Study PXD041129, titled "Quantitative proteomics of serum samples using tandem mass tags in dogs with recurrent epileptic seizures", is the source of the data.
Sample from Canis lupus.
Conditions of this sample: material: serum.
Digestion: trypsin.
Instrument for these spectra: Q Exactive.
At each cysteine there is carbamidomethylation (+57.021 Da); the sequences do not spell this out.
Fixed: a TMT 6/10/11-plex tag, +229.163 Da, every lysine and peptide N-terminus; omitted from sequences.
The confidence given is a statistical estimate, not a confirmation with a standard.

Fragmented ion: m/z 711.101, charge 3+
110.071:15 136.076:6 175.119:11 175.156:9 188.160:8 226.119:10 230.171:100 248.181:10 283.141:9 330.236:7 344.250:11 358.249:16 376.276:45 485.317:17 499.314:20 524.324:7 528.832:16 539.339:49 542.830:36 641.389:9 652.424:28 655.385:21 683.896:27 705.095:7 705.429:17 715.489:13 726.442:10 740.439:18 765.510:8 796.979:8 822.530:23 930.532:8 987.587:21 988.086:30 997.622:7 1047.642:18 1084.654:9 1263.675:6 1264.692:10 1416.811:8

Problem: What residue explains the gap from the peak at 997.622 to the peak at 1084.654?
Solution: The difference is 87.032, which corresponds to serine (S), residue mass 87.032.

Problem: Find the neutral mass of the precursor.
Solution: Subtract 1.00728 from the m/z and multiply the result by 3: 2130.281 Da.

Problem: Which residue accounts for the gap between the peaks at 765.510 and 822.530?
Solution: A gap of 57.020 fits glycine (G), residue mass 57.021.

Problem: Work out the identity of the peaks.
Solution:
y1: 376.276
y2: 539.339
y3: 652.424
y4: 765.510
y5: 822.530
y7: 1047.642
y7++: 524.324
y11: 1416.811
b2: 715.489
b2++: 358.249
b5: 997.622
b5++: 499.314
b6: 1084.654
b6++: 542.830
b8++: 655.385
b9++: 683.896
b10++: 740.439
b11++: 796.979
a1: 330.236
parent-H2O+++: 705.095
parent-NH3+++: 705.429
PQ internal: 226.119
PGQ internal: 283.141
imm. Y: 136.076
whole tag: 230.171

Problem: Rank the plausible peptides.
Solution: {"QKPGQSPQGLIYK": 0.99}

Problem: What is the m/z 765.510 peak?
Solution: The ion y4 accounts for m/z 765.510: the last 4 residues (LIYK), charge 1+.

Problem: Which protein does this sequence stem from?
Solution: Ig-like domain-containing protein (A0A8C0MNU0), residues 43 to 55.

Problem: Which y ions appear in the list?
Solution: y1, y2, y3, y4, y5, y7 and y11.